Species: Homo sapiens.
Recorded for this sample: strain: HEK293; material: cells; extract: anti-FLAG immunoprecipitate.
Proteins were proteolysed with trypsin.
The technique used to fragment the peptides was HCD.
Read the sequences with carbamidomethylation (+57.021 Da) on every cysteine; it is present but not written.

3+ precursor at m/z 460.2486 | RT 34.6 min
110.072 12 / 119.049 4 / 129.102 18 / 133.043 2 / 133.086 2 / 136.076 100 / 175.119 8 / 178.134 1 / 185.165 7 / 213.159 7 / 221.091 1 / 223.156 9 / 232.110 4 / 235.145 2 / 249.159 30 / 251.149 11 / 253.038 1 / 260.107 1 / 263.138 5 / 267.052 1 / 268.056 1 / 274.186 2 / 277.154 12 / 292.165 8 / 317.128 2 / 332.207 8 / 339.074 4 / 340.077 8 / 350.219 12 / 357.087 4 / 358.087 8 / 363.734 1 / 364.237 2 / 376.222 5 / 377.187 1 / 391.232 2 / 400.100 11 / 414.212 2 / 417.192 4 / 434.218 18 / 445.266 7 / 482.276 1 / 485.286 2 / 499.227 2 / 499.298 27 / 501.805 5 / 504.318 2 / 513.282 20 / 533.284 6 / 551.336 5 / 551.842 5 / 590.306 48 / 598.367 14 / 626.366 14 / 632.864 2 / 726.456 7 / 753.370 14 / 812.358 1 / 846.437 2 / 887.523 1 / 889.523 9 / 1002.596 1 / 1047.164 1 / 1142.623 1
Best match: HIVYLYGVCVR (99%)
Precursor error: +0.9 ppm
Share of listed intensity explained: 70%
Source protein: Tyrosine-protein kinase JAK1 (JAK1, P23458)
Organism: Homo sapiens
Precursor neutral mass: 1377.724 Da
Order not fixed by the main ion series: H1-I2
Labelled peaks: 110.072 -> imm. H, 133.043 -> imm. C(cam), 136.076 -> imm. Y, 175.119 -> y1, 185.165 -> int. IV-CO, 213.159 -> int. IV, 221.091 -> int. YG, 223.156 -> a2, 232.110 -> int. VC-CO, 235.145 -> int. VY-CO, 249.159 -> int. YL-CO, 251.149 -> b2, 260.107 -> int. VC, 263.138 -> int. VY, 274.186 -> y2, 277.154 -> int. YL, 317.128 -> int. GVC, 332.207 -> b3-H2O, 350.219 -> b3, 376.222 -> int. IVY, 377.187 -> y6++, 417.192 -> y3-NH3, 434.218 -> y3, 485.286 -> a4, 513.282 -> b4, 533.284 -> y4, 590.306 -> y5, 598.367 -> a5, 626.366 -> b5, 753.370 -> y6